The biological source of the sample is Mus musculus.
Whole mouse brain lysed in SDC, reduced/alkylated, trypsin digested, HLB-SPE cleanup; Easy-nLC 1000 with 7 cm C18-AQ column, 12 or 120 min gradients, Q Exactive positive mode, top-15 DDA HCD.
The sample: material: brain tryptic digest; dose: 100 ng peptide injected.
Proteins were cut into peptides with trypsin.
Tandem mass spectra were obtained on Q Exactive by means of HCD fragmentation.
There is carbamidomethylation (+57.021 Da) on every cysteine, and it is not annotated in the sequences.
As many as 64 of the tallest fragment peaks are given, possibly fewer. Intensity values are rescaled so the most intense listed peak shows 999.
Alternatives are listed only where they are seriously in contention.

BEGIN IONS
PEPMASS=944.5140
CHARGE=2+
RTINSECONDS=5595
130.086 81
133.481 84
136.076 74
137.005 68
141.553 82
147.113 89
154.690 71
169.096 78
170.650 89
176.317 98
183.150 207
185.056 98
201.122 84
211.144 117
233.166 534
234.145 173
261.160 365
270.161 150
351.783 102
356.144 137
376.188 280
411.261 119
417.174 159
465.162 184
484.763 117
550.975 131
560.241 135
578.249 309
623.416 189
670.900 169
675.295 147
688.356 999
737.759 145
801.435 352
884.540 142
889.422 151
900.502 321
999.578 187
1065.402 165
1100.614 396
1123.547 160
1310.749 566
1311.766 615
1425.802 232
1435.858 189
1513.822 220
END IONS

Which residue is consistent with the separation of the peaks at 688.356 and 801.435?
The residue matching the gap of 113.079 is leucine or isoleucine (L/I), residue mass 113.084.

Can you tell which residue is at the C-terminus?
Residue: lysine (K).

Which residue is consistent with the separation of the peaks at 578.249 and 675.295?
The gap amounts to 97.046; the matching residue is proline (P) at residue mass 97.053.

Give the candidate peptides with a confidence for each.
LFDSDPITVVLPEEVSK
Match confidence: 0.90

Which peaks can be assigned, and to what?
* 130.086 = y1-NH3
* 147.113 = y1
* 183.150 = PI-CO internal
* 201.122 = TV internal
* 211.144 = PI internal
* 233.166 = a2
* 234.145 = y2
* 261.160 = b2
* 356.144 = PEE internal
* 376.188 = b3
* 411.261 = PITV internal
* 465.162 = FDSD internal
* 560.241 = b5-H2O
* 578.249 = b5
* 623.416 = PITVVL internal
* 675.295 = b6
* 688.356 = y6
* 801.435 = y7
* 889.422 = b8
* 900.502 = y8
* 999.578 = y9
* 1100.614 = y10
* 1310.749 = y12
* 1425.802 = y13

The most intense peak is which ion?
mz=688.356; ion=y6; description=the last 6 residues (PEEVSK), charge 1+

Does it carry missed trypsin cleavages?
Zero missed sites.

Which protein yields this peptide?
Clusterin (Clu, Q06890), residues 408 to 424.